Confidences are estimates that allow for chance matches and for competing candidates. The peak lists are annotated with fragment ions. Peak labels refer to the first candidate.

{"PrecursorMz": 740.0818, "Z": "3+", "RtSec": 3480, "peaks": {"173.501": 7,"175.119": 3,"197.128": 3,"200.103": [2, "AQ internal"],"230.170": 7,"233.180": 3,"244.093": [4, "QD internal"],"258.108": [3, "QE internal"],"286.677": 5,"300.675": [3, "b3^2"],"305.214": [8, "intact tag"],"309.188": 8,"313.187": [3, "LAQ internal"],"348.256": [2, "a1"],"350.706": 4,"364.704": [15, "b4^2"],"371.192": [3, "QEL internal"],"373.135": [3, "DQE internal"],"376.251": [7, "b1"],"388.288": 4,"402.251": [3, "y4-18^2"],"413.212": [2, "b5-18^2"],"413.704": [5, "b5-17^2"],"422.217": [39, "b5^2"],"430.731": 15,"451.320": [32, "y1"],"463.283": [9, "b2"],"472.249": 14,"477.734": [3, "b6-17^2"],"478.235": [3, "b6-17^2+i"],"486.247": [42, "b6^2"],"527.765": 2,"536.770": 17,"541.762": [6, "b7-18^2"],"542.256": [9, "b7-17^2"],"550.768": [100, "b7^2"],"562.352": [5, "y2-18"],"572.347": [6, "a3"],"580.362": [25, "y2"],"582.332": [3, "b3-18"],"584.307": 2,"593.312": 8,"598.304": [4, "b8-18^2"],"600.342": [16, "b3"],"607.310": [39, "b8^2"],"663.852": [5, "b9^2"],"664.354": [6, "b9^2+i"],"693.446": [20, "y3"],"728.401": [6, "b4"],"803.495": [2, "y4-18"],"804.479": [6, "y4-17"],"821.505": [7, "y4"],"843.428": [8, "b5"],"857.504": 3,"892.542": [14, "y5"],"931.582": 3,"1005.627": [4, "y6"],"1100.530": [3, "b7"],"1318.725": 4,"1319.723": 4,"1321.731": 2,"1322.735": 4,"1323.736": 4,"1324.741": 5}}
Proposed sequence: [+304.2071]-ASHQDQELLAQLEK[+304.2071]
Estimated probability: 99%
Elemental formula: C84[13C]14H162N22[15N]4O31; Error: -0.7 ppm; Intensity explained: 79%; Cleavages seen: 13 of 13; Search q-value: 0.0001; Protein: Bicaudal D homolog 2 (Drosophila) (Bicd2, Q496Z1); Location: 493-506; Precursor neutral mass: 2217.224 Da; Order not shown by the fragments: none

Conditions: Organism: Rattus norvegicus. Sample details: material: whole brain. Digest: trypsin. Fragmentation by HCD; spectra measured on Orbitrap Fusion.